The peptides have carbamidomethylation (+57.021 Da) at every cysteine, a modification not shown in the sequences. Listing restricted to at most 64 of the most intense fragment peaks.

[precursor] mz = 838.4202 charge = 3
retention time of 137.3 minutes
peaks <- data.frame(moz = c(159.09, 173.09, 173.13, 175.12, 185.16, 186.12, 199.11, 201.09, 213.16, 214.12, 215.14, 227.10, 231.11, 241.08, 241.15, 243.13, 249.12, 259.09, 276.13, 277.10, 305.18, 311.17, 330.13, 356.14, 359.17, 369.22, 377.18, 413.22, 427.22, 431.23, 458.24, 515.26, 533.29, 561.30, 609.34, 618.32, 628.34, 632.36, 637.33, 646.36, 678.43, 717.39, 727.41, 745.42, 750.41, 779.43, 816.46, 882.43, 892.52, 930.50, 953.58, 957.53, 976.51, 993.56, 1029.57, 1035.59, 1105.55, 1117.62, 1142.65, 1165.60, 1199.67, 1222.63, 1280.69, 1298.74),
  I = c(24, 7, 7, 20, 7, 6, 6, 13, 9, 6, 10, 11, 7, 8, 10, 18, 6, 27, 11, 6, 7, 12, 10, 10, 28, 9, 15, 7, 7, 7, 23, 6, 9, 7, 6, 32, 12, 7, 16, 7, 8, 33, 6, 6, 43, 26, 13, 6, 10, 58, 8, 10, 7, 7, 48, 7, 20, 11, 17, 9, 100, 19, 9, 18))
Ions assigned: y3 +SAK at 305.18; y5 +DI at 533.29; y6 +V at 632.36; y7 +F at 779.43; y8 +I at 892.52; y9 +T at 993.56; y11 +GD at 1165.60; y12 +G at 1222.63; y16++ at 882.43; b6 at 637.33; b7 +I at 750.41; b9 +PE at 976.51; b10 +E at 1105.55; a2 at 173.13; a6 at 609.34; PEE internal at 356.14; imm(W) at 159.09
Possible identities:
* LSEHGLIPEEWGGDTIFVDISAK, almost certain, 99%
PTMs: none | Elemental formula: C114H173N27O37 | Theoretical neutral mass: 2512.2486 Da | Mass error: -3.9 ppm | Bonds covered: 12 of 22 | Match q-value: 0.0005 | Measured neutral mass: 2512.239 Da | Order not fixed by the main ion series: L1-L6, P8-E9, G13-D14, D19-I20, S21-K23

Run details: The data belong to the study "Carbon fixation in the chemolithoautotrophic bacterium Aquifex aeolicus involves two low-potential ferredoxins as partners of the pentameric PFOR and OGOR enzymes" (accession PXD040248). Sample species: Aquifex aeolicus. Sample conditions: strain: VF5; material: cells; medium: SME mineral medium with thiosulfate under H2/CO2; time: late exponential phase; extract: total protein extract (5% SDS), S-Trap digestion. Digestion enzyme: trypsin. Measured on Q Exactive (HCD).